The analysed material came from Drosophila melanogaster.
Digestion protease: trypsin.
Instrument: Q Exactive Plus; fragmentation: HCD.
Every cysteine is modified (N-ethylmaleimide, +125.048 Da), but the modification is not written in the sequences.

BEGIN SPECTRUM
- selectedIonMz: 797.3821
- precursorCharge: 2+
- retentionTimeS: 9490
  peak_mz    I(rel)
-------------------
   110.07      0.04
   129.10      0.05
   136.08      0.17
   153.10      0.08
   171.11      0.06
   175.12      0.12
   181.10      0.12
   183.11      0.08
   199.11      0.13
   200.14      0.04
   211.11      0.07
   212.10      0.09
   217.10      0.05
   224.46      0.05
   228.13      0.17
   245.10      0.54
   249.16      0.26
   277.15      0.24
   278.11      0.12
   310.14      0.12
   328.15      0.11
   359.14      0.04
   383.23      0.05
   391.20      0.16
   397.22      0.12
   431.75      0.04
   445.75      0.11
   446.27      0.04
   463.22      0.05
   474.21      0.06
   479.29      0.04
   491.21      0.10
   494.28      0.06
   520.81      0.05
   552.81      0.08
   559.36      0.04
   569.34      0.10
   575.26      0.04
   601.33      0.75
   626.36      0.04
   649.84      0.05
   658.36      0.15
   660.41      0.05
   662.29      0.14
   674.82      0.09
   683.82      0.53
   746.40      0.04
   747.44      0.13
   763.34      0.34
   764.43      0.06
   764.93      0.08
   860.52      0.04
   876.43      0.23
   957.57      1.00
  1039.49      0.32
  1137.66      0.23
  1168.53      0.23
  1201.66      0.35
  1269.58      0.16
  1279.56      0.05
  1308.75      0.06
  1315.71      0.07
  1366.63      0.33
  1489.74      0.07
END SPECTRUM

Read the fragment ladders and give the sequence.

Precursor neutral mass is 1592.750 Da (m/z 797.3821, charge state 2+).

y series, read from the C-terminus, beginning at water plus a proton (19.018):
y1 175.12: +156.10 = R
y3 474.21: +299.09 = a gap that may be A + C(+125.05) (this step gives no order)
y4 575.26: +101.05 = T
y5 662.29: +87.03 = S
y6 763.34: +101.05 = T
y7 876.43: +113.09 = L/I
y8 1039.49: +163.06 = Y
y9 1168.53: +129.04 = E
y10 1269.58: +101.05 = T
y11 1366.63: +97.05 = P
The last y ion falls 227.13 short of MH+, which corresponds to a gap that may be A + R, or L/I + N, or Q + V (this step gives no order)

Together the steps give [227.13 Da]PTEYLTST[299.09 Da]R, with each open stretch written as its mass. L = Leu or Ile.

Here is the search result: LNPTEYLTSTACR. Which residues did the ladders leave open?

227.13 Da is LN, whose residues add up to 227.127.
299.09 Da is AC[Nethylmaleimide], whose residues add up to 299.094.
The peptide's calculated mass is 1592.750 Da.

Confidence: 99%
Matched peaks:
* 136.08 = Y immonium
* 175.12 = y1
* 200.14 = a2
* 211.11 = b2-NH3
* 228.13 = b2
* 310.14 = int(PTE-H2O)
* 328.15 = int(PTE)
* 474.21 = y3
* 491.21 = int(PTEY)
* 575.26 = y4
* 662.29 = y5
* 674.82 = y11-H2O 2+
* 683.82 = y11 2+
* 763.34 = y6
* 876.43 = y7
* 1039.49 = y8
* 1168.53 = y9
* 1269.58 = y10
* 1366.63 = y11
Probably co-isolated: IYNPM[Oxidation]PLSTLGTLR (2+, m/z 796.43): b2 277.15, b3 391.20, y4 446.27, y5 559.36, y6 660.41, y7 747.44, y8 860.52, y9 957.57, y11 1201.66, y12 1315.71